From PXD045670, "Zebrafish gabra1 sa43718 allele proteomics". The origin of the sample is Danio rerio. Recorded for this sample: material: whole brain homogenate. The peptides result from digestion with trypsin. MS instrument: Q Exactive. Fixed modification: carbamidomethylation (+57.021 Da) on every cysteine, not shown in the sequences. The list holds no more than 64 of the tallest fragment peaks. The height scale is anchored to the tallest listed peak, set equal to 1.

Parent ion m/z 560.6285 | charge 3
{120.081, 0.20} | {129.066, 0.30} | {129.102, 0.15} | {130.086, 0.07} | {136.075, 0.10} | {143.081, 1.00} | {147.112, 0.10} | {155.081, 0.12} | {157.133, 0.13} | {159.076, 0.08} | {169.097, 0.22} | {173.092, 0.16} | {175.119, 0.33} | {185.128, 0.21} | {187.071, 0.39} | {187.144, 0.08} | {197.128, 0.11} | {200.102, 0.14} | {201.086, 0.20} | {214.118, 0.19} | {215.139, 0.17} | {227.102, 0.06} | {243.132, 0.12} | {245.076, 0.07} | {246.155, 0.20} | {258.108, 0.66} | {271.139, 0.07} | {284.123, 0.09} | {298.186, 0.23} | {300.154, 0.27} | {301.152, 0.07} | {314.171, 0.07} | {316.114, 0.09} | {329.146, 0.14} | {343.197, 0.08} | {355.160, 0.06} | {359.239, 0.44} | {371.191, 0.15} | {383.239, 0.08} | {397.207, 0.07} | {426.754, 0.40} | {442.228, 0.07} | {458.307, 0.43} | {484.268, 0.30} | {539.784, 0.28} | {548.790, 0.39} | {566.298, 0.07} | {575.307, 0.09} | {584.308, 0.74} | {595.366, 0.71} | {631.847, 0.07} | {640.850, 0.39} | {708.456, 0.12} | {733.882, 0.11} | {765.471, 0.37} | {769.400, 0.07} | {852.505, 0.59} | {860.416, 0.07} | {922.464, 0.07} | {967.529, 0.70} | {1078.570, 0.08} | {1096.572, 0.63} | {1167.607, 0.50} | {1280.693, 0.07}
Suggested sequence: AAAGELAEDSGLHVLAR (firm)
Mods: none; Molecular formula: C71H118N22O25; Precursor mass error: -0.1 ppm; Bonds covered: 15 of 16; Source protein: EF-hand domain family, member D2 (efhd2, Q1LVD7); Species: Danio rerio; Measured neutral mass: 1678.864 Da; Residues the ladder does not order: none
Peak labels:
{120.081, 0.20} "none" | {129.066, 0.30} "AG internal" | {129.102, 0.15} "none" | {130.086, 0.07} "none" | {136.075, 0.10} "none" | {143.081, 1.00} "b2" | {147.112, 0.10} "none" | {155.081, 0.12} "none" | {157.133, 0.13} "LA-CO internal" | {159.076, 0.08} "GE-CO internal" | {169.097, 0.22} "none" | {173.092, 0.16} "AE-CO internal" | {175.119, 0.33} "y1" | {185.128, 0.21} "LA internal" | {187.071, 0.39} "GE internal" | {187.144, 0.08} "none" | {197.128, 0.11} "none" | {200.102, 0.14} "AAG internal" | {201.086, 0.20} "AE internal" | {214.118, 0.19} "b3" | {215.139, 0.17} "EL-CO internal" | {227.102, 0.06} "none" | {243.132, 0.12} "EL internal" | {245.076, 0.07} "ED internal" | {246.155, 0.20} "y2" | {258.108, 0.66} "AGE internal" | {271.139, 0.07} "b4" | {284.123, 0.09} "none" | {298.186, 0.23} "y5^2+" | {300.154, 0.27} "GEL internal" | {301.152, 0.07} "none" | {314.171, 0.07} "ELA internal" | {316.114, 0.09} "AED internal" | {329.146, 0.14} "AAGE internal" | {343.197, 0.08} "none" | {355.160, 0.06} "none" | {359.239, 0.44} "y3" | {371.191, 0.15} "AGEL internal" | {383.239, 0.08} "y7^2+" | {397.207, 0.07} "none" | {426.754, 0.40} "y8^2+" | {442.228, 0.07} "none" | {458.307, 0.43} "y4" | {484.268, 0.30} "y9^2+" | {539.784, 0.28} "y10-H2O^2+" | {548.790, 0.39} "y10^2+" | {566.298, 0.07} "none" | {575.307, 0.09} "y11-H2O^2+" | {584.308, 0.74} "b7" | {595.366, 0.71} "y5" | {631.847, 0.07} "y12-H2O^2+" | {640.850, 0.39} "y12^2+" | {708.456, 0.12} "y6" | {733.882, 0.11} "y14^2+" | {765.471, 0.37} "y7" | {769.400, 0.07} "y15^2+" | {852.505, 0.59} "y8" | {860.416, 0.07} "none" | {922.464, 0.07} "none" | {967.529, 0.70} "y9" | {1078.570, 0.08} "y10-H2O" | {1096.572, 0.63} "y10" | {1167.607, 0.50} "y11" | {1280.693, 0.07} "y12"